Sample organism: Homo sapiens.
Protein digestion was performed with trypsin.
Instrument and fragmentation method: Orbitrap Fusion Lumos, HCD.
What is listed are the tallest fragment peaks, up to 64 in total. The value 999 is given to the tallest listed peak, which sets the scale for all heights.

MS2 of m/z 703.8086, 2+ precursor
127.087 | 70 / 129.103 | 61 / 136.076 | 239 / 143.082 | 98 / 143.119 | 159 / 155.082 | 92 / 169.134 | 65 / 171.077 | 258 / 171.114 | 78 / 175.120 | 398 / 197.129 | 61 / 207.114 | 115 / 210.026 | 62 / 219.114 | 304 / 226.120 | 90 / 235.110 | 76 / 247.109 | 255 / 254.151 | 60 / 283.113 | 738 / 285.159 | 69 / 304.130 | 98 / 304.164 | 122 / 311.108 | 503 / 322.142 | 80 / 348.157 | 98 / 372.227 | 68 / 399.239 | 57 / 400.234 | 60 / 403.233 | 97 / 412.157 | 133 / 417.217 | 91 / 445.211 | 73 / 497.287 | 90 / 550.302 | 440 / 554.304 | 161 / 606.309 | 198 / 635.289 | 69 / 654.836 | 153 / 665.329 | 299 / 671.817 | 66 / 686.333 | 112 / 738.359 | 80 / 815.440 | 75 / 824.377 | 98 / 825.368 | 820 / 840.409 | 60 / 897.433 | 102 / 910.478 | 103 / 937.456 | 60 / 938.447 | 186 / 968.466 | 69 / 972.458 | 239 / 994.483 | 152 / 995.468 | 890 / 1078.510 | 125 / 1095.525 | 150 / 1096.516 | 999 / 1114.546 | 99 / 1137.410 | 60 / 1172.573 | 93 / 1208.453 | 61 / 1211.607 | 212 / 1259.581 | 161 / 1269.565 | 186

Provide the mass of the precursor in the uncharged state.
M = (m/z − 1.00728) × 2 = 1405.603 Da.

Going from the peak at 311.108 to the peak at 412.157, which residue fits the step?
Measured gap 101.049 versus residue mass 101.048: a match to threonine (T).

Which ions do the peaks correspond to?
y(9) at 1096.516, y(8) at 995.468, y(6) at 825.368, a(2) at 283.113, b(2) at 311.108, y(4) at 550.302, y(1) at 175.120, y(5) at 665.329, b(2)-CH4SO at 247.109, immonium Y at 136.076, y(7) at 938.447, y(10) at 1259.581, int. GL-CO at 143.119, b(3) at 412.157, y(9)-H2O at 1078.510, y(2) at 304.164, int. YTG-H2O at 304.130, b(3)-CH4SO at 348.157, y(3) at 403.233, int. YTG at 322.142, int. GL at 171.114, p-CH4SO²⁺ at 671.817

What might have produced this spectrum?
M(ox)YTGLC(cam)N(deam)FVER - almost certain

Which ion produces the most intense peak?
m/z 1096.516 = y(9); the last 9 residues (TGLCNFVER), charge 1+.

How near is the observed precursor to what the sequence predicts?
Calc. m/z 703.8076, error +1.4 ppm.

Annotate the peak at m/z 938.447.
At m/z 938.447 the ion is y(7), which denotes the last 7 residues (LCNFVER), charge 1+.

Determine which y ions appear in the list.
y1, y2, y3, y4, y5, y6, y7, y8, y9 and y10.